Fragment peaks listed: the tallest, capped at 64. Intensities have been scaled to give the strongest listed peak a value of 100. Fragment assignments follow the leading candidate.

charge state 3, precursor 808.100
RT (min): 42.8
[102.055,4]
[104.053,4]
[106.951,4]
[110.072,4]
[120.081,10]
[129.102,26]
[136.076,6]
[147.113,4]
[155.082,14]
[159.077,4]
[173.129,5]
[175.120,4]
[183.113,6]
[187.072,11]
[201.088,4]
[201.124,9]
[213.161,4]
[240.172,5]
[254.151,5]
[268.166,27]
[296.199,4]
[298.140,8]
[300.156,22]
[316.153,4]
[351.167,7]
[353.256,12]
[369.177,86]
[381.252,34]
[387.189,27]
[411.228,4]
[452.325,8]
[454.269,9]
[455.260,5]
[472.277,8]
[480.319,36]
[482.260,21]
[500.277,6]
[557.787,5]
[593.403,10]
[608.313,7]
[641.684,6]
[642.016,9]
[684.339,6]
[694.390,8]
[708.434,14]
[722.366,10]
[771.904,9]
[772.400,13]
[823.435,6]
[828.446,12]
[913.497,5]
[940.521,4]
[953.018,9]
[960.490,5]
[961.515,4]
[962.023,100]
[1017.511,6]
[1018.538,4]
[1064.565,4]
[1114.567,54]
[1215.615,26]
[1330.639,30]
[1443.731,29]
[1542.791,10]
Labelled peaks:
175.120  y1
694.390  y6
823.435  y7
960.490  y8
1017.511  y9
1114.567  y10
557.787  y10(2+)
1215.615  y11
608.313  y11(2+)
1330.639  y12
1443.731  y13
722.366  y13(2+)
1542.791  y14
771.904  y14(2+)
828.446  y15(2+)
913.497  y17(2+)
962.023  y18(2+)
187.072  b2
300.156  b3
387.189  b4
500.277  b5
953.018  y18-H2O(2+)
369.177  b4-H2O
482.260  b5-H2O
159.077  a2
472.277  a5
155.082  internal-PG
173.129  internal-LS-CO
183.113  internal-LS-H2O
201.088  internal-EA
201.124  internal-LS
213.161  internal-LV
268.166  internal-IPG
298.140  internal-DLS-H2O
316.153  internal-DLS
381.252  internal-IPGI
480.319  internal-PGILV
593.403  internal-PGILVI
102.055  E immonium
110.072  H immonium
120.081  F immonium
772.400  y14(2+)+i
Best hit: ADLSIPGILVIDTPGHEAFTSLR [good]
Mods: none; Cleavages seen: 16 of 22; Protein match: Probable translation initiation factor IF-2 (infB, Q6M0I6); Taxon: Methanococcus maripaludis; Residues whose order the peaks leave open: A1-D2, G7-I8, A18-L22

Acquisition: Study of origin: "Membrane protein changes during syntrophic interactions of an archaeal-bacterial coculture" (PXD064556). The study's record names Nitratidesulfovibrio vulgaris str. Hildenborough and Methanococcus maripaludis S2. The sample: treatment: monoculture; material: whole cells; medium: CCMA medium, anaerobic, 37 °C; time: stationary phase. Proteolysis was carried out with trypsin. Fragmentation was carried out by HCD, with Orbitrap Exploris 480 as the instrument.